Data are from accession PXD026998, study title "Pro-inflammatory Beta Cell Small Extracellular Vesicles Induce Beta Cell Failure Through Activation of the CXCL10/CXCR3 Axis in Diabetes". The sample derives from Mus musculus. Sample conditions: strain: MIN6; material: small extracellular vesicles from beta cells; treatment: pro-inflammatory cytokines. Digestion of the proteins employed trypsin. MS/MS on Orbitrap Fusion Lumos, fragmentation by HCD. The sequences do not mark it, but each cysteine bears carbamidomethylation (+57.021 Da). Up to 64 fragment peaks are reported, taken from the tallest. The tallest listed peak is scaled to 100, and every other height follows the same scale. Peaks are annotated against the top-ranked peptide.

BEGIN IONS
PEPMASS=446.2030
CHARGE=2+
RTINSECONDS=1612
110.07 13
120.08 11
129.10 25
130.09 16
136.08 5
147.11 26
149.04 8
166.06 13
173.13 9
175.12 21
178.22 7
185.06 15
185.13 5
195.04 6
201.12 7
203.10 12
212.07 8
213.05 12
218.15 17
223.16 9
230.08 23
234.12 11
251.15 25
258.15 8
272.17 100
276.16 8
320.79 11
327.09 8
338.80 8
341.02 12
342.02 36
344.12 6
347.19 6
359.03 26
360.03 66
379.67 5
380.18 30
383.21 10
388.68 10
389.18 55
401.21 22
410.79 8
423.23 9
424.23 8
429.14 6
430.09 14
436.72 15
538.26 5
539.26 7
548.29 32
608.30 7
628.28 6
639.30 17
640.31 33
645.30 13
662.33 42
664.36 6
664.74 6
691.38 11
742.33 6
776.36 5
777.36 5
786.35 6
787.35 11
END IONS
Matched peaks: y1 +R 175.12, y2 +P 272.17, y3 +E 401.21, y4 +F 548.29, y5 +N 662.33, y6 +N 776.36, y6²⁺ 388.68, b2 +DN 230.08, b3 +N 344.12, y3-H2O 383.21, y5-NH3 645.30, y6-NH3²⁺ 380.18, b2-H2O 212.07, b2-NH3 213.05, b3-NH3 327.09, imm F 120.08
Peptide: DNNFEPR
Assignment confidence: secure, 99%
Precursor mass error: +3.6 ppm
Share of listed intensity explained: 35%
Cleavages seen: 6 of 6
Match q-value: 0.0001
Source protein: Neuroendocrine convertase 1 (Pcsk1, P63239)
Taxon: Mus musculus